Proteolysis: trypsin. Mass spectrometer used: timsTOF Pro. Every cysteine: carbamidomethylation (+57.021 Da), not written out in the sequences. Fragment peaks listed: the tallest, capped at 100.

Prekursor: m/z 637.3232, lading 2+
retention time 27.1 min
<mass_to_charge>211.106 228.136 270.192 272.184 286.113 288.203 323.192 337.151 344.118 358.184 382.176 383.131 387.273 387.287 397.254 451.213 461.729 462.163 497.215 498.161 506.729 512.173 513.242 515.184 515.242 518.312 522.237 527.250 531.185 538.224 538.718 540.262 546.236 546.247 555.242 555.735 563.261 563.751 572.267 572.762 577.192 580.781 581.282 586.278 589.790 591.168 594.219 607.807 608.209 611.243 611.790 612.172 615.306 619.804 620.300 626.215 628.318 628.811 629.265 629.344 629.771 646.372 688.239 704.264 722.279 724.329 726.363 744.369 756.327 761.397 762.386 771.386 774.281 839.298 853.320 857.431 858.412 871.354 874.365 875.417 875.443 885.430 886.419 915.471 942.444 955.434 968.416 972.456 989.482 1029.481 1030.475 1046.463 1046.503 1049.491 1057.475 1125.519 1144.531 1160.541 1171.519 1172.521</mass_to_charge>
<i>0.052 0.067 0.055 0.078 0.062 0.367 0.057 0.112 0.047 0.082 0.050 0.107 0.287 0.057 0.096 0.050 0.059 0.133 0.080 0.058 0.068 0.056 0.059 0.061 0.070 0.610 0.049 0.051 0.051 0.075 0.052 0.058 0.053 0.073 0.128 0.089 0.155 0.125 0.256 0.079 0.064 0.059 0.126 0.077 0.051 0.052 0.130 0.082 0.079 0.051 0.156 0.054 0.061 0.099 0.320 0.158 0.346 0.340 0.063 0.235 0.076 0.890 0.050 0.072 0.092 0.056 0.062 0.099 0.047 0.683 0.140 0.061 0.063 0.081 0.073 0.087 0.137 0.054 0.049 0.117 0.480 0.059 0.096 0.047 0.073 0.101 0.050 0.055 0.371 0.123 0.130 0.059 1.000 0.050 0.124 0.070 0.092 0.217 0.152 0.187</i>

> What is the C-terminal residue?
R, that is, arginine.

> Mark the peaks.
288.203 is y2; 387.273 is y3; 518.312 is y4; 646.372 is y5; 761.397 is y6; 875.443 is y7; 989.482 is y8; 1046.503 is y9; 1160.541 is y10; 580.781 is y10^2; 228.136 is b2; 513.242 is b5; 756.327 is b7; 270.192 is y2-H2O; 629.344 is y5-NH3; 744.369 is y6-NH3; 857.431 is y7-H2O; 858.412 is y7-NH3; 972.456 is y8-NH3; 1029.481 is y9-NH3; 515.242 is y9-NH3^2; 572.267 is y10-NH3^2; 211.106 is b2-NH3; 382.176 is b4-NH3; 611.243 is b6-NH3; 968.416 is b9-H2O; 628.318 is precursor-H2O^2; 628.811 is precursor-NH3^2; 286.113 is int. NGN; 344.118 is int. NND

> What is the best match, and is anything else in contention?
LNGNNDQMVLR
ID confidence: 99%
Could also be: -

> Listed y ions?
y2, y3, y4, y5, y6, y7, y8, y9 and y10.